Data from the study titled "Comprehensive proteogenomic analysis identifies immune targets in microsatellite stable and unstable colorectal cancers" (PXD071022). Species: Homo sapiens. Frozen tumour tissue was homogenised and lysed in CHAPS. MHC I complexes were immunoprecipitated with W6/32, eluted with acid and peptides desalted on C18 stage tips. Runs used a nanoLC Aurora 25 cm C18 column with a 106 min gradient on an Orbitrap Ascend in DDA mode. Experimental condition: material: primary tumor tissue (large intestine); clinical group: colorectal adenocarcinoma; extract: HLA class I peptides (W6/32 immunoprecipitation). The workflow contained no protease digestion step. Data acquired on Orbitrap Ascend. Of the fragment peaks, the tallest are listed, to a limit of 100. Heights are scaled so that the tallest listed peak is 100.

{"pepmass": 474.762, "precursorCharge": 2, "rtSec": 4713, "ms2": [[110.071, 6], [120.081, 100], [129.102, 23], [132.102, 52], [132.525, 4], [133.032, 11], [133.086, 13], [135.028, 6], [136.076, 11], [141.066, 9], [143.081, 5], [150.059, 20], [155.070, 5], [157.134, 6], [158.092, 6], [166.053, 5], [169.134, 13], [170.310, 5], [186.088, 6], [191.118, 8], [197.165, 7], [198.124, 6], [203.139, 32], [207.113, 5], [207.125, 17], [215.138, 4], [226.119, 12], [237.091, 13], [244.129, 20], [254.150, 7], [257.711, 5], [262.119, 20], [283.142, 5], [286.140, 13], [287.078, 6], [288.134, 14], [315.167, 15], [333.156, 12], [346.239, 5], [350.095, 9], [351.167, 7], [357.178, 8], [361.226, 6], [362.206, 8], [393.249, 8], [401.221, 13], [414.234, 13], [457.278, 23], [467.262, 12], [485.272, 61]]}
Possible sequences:
* KDGLAFNAL [98%]
Modified residues: none | Cleavages seen: 5 of 8 | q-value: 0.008 | Order not shown by the fragments: K1-D2, G3-L4, F6-N7
Assigned peaks: {"imm(F)": 120.081, "y1": 132.102, "internal NA-CO": 158.092, "internal NA": 186.088, "y2": 203.139, "b2-H2O": 226.119, "b2": 244.129, "internal FN": 262.119, "b3-H2O": 283.142, "internal DGL": 286.140, "internal AFN": 333.156, "internal DGLA": 357.178, "b4": 414.234, "a5": 457.278, "b5-H2O": 467.262, "b5": 485.272}